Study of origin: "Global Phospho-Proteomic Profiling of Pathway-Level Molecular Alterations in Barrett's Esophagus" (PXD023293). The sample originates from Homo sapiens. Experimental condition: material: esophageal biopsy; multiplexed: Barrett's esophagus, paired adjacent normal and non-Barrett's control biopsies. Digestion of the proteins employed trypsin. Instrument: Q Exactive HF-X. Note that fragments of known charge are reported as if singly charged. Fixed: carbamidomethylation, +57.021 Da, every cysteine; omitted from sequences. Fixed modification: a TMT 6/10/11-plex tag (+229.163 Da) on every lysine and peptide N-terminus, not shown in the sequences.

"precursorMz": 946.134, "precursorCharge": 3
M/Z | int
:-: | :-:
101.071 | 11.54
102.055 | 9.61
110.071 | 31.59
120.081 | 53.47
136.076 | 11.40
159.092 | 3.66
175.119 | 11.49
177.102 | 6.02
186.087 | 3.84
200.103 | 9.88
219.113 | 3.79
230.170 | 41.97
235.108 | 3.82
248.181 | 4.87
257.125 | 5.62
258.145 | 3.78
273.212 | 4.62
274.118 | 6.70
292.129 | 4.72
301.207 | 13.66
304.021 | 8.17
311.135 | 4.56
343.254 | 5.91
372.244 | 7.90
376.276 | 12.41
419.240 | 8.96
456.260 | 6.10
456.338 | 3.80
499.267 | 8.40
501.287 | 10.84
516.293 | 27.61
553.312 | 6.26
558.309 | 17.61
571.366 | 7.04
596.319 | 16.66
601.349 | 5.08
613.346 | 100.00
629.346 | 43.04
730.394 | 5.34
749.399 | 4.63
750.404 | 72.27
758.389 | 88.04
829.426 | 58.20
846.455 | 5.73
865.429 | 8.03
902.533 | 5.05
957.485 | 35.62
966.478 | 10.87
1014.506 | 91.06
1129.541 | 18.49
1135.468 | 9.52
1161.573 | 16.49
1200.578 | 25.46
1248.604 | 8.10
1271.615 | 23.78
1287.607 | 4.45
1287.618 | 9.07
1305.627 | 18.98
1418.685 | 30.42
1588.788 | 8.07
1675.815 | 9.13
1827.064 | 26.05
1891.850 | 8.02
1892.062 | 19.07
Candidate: AAEGAEAQGFSGLFAAYTDHPPPFR
Posterior probability: 99%
Mods: only the fixed ones
Calculated monoisotopic mass: 2835.3819 Da
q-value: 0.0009
Taxon: Homo sapiens
Observed mass: 2835.380 Da
Residues the ladder does not order: L13-F14, P23-F24
Fragment annotation:
mz,ion
175.119,y1
419.240,y3
516.293,y4
613.346,y5
750.404,y6
865.429,y7
966.478,y8
1129.541,y9
1200.578,y10
1271.615,y11
1588.788,y14
1675.815,y15
301.207,b1
372.244,b2
501.287,b3
558.309,b4
629.346,b5
758.389,b6
829.426,b7
957.485,b8
1014.506,b9
1161.573,b10
1248.604,b11
1305.627,b12
499.267,y4-NH3
596.319,y5-NH3
1287.618,b12-H2O
273.212,a1
601.349,a5
730.394,a6
186.087,QG internal
200.103,AQ internal
219.113,FA internal
235.108,FS internal
257.125,AQG internal
258.145,SGL internal
274.118,GFS-H2O internal
292.129,GFS internal
101.071,immonium Q
102.055,immonium E
110.071,immonium H
120.081,immonium F
136.076,immonium Y
230.170,tag ion